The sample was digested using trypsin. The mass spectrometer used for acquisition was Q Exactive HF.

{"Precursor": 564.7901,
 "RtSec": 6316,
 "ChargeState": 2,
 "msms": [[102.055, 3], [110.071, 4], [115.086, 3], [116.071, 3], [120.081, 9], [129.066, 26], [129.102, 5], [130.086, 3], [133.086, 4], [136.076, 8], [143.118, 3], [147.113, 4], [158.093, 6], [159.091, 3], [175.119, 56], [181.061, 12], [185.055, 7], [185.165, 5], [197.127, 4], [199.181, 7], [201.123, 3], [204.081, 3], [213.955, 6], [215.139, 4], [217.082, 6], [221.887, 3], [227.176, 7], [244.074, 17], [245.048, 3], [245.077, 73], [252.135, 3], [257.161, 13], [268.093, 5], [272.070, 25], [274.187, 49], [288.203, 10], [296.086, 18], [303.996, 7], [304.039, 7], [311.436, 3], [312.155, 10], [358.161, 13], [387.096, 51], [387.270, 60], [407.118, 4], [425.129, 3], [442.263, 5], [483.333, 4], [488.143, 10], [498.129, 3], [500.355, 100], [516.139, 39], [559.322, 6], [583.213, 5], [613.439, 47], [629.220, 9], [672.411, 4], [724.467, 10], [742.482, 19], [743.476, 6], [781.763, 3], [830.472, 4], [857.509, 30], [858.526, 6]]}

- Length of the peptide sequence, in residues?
  9 residues.

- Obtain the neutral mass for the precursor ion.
  M = (m/z − 1.00728) × 2 = 1127.566 Da.

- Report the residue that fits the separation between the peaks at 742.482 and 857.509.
  Delta = 115.027; match: aspartate (D) (residue mass 115.027).

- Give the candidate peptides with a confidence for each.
  (-17.03)-QC(+57.02)DEILIVR
Match confidence: 99%

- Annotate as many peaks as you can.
  y1	175.119
y2	274.187
y3	387.270
y4	500.355
y5	613.439
y6	742.482
y7	857.509
b2	272.070
b3	387.096
b4	516.139
b5	629.220
y1-NH3	158.093
y2-NH3	257.161
y4-NH3	483.333
y6-H2O	724.467
b4-H2O	498.129
a2	244.074
a4	488.143
int(IL-CO)	199.181
int(DE-CO)	217.082
int(IL)	227.176
int(DE)	245.077
int(DEI)	358.161
imm(E)	102.055

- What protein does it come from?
  Plasminogen-binding protein PgbB domain protein (HCCG_01591, A0ABN0BE26), residues 91 to 99; number of other genes with the same peptide: 1.

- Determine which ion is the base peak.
  m/z 500.355 is identified as y4, representing the last 4 residues (LIVR), charge 1+.

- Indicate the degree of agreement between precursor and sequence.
  By calculation the m/z is 564.7895, which means an error of +1.0 ppm.